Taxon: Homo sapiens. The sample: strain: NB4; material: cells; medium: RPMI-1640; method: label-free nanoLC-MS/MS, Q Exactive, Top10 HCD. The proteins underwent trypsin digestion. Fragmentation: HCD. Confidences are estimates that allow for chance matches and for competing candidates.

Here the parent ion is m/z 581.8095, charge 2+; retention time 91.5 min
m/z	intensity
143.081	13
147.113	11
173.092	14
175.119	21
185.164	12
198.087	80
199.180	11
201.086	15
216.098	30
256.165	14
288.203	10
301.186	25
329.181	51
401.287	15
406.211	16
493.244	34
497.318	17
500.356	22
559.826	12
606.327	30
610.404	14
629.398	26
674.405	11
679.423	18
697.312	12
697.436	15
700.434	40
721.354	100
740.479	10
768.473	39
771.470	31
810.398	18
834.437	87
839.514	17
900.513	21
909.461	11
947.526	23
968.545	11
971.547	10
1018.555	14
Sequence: (carb)-TALLDISC(cam)VK
Conf.: near certain, 99%
PTMs: carbamylation on the N-terminus and carbamidomethylation on C8; Formula: C49H87N13O17S; Theoretical neutral mass: 1161.6064 Da; Matched intensity: 51%; Bonds covered: 8 of 9; Protein: Long-chain-fatty-acid--CoA ligase 4 (ACSL4, O60488); Location: 214-223; Observed mass: 1161.604 Da
Fragment ions:
147.113  y1
406.211  y3
493.244  y4
606.327  y5
721.354  y6
834.437  y7
947.526  y8
1018.555  y9
216.098  b2
329.181  b3
198.087  b2-H2O
301.186  a3